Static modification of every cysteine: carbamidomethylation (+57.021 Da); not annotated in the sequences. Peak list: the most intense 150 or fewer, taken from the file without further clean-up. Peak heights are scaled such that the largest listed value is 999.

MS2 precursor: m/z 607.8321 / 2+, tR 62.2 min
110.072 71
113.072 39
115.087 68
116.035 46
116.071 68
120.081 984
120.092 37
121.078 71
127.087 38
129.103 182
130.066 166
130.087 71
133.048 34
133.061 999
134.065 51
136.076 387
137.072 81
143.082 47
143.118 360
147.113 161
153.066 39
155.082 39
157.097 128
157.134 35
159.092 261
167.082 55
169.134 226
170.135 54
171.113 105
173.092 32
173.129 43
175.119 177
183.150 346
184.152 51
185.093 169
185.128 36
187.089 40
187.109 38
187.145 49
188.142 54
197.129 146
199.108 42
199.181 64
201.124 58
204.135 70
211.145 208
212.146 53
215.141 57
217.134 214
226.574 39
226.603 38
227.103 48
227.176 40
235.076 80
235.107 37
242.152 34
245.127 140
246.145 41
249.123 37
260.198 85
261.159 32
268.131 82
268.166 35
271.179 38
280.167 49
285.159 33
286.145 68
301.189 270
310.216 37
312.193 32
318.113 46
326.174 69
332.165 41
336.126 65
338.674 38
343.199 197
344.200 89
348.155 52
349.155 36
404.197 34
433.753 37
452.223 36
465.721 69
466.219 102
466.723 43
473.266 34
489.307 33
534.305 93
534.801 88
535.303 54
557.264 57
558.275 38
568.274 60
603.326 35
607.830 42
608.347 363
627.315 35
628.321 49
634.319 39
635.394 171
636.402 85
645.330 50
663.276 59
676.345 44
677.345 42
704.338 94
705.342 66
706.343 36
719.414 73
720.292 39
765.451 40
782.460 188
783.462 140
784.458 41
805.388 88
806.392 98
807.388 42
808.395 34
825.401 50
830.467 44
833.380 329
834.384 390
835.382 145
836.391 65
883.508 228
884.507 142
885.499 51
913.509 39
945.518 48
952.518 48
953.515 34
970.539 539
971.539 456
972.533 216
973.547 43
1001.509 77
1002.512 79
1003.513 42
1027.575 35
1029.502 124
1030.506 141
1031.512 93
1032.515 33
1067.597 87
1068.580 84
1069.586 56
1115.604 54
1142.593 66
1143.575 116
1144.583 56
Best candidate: FPSTFTFVIR
How sure: 99%
Mods: none; Cleavages seen: 6 of 9; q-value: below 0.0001; Order not fixed by the main ion series: T6-I9
Annotated peaks: 120.081 -> Imm-F, 175.119 -> y1, 217.134 -> a2, 245.127 -> b2, 271.179 -> y2-NH3, 332.165 -> b3, 534.305 -> y9 2+, 534.801 -> y9 2+ M+1, 535.303 -> y9 2+ M+2, 607.830 -> parent 2+, 635.394 -> y5, 636.402 -> y5 M+1, 782.460 -> y6, 783.462 -> y6 M+1, 784.458 -> y6 M+2, 883.508 -> y7, 884.507 -> y7 M+1, 952.518 -> y8-H2O, 953.515 -> y8-H2O M+1, 970.539 -> y8, 971.539 -> y8 M+1, 1067.597 -> y9

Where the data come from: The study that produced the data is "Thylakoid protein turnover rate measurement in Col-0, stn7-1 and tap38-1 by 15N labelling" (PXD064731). The sample is from Arabidopsis thaliana. Sample conditions: strain: Col-0; genotype: wild type; treatment: 15N metabolic labelling. The sample was digested using trypsin. MS instrument: Orbitrap Exploris 240 | fragmentation: HCD.